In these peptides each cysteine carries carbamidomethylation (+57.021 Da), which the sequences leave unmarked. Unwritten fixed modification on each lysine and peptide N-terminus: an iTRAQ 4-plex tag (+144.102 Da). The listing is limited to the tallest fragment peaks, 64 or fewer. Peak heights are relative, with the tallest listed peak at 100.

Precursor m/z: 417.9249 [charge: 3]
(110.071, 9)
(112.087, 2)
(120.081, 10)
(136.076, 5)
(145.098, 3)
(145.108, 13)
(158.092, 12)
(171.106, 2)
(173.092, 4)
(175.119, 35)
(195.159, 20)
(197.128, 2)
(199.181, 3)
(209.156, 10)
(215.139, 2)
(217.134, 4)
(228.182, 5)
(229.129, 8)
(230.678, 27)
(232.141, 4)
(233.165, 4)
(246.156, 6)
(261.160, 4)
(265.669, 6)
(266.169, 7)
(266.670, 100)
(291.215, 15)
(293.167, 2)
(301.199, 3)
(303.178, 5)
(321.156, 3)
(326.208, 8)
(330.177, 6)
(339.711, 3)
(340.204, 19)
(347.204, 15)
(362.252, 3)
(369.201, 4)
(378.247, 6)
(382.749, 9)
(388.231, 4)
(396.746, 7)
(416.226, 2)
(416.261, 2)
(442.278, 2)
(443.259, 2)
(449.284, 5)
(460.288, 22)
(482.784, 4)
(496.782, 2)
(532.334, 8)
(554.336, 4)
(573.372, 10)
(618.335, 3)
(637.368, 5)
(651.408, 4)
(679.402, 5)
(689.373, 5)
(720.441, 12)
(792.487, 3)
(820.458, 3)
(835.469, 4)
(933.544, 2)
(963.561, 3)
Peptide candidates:
* TTLLQM(+15.99)LK [confident]
Modified residues: oxidation on M6
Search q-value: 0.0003
Source protein: Small COPII coat GTPase SAR1A (Sar1a, P36536)
Residues the ladder does not order: Q5-L7
Ions assigned: 145.108 whole tag, 246.156 b1, 291.215 y1, 340.204 y4++, 347.204 b2, 388.231 y5-NH3++, 396.746 y5++, 442.278 b3-H2O, 460.288 b3, 573.372 b4, 679.402 y4, 792.487 y5

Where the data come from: Sample from Mus musculus. The enzyme used for digestion was trypsin. Instrument of acquisition: Q Exactive.